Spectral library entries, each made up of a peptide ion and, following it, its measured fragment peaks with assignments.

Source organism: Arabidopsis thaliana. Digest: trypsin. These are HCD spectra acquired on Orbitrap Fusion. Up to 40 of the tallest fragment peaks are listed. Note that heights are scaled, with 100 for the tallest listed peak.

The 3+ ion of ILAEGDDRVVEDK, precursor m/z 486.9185
  102.0549 [7] imm E
  129.1022 [21] y1-18
  130.0862 [20] y1-17
  147.1128 [30] y1
  155.0816 [7]
  157.1336 [12] int LA-28
  173.0922 [27] int AE-28
  185.1286 [11] int LA
  199.1807 [80] a2
  201.0872 [18] int AE
  227.1758 [26] b2
  262.1402 [51] y2
  373.1728 [13] y3-18
  391.1836 [9] y3
  430.7283 [9] y7^2
  431.2297 [13]
  516.7526 [8] y9^2
  517.2543 [20]
  572.7703 [8]
  581.2745 [8] y10^2
  581.7755 [24]
  599.3045 [8] b6
  616.7929 [22] y11^2
  617.2944 [100]
  673.8360 [37]
  715.3434 [9]
  772.3677 [7]
  842.4060 [7]
  843.4084 [12]
  861.4508 [9]
  887.3937 [10]
  971.4443 [11]
  972.4466 [22]
  1015.4724 [9] y9-17
  1016.4548 [10]
  1032.4956 [10] y9
  1033.4965 [23]
  1086.4886 [9]
  1087.4741 [20]
  1162.5398 [10]
Probability: 99%